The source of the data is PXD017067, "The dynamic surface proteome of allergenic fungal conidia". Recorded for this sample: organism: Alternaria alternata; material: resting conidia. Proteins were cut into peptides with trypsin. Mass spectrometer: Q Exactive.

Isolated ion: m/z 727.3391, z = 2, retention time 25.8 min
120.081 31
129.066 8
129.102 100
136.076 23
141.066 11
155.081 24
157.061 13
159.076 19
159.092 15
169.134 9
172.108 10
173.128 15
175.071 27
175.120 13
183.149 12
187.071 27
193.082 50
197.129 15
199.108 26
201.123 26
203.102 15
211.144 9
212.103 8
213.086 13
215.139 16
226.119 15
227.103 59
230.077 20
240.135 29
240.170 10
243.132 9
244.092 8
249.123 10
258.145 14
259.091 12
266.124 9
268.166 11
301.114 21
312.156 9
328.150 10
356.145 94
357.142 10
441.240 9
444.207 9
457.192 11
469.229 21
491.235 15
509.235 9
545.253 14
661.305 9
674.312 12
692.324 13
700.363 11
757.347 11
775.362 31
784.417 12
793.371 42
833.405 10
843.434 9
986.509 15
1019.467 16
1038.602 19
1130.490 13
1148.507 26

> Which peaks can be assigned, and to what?
y2+ = 193.082; y6+ = 661.305; b2+ = 187.071; b4+ = 444.207; b5+ = 545.253; b6+ = 692.324; b7+ = 793.371; b9+ = 1019.467; b10+ = 1148.507; y2-H2O+ = 175.071; b6-H2O+ = 674.312; b7-H2O+ = 775.362; b10-H2O+ = 1130.490; a2+ = 159.076; TPE internal = 328.150; PEE internal = 356.145; TPEE internal = 457.192; PEEI internal = 469.229; Imm-F = 120.081

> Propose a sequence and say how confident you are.
GEEKTFTPEEISS [99%]

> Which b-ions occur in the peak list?
b2, b4, b5, b6, b7, b9 and b10.

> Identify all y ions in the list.
y2 and y6.

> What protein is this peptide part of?
Heat shock protein 2 (AA0117_g5689, A0A4V1WRV9, Alternaria alternata), residues 107 to 119 (shared; other genes: 3).

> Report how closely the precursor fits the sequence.
Calculated m/z 727.3383 implies an error of +1.1 ppm.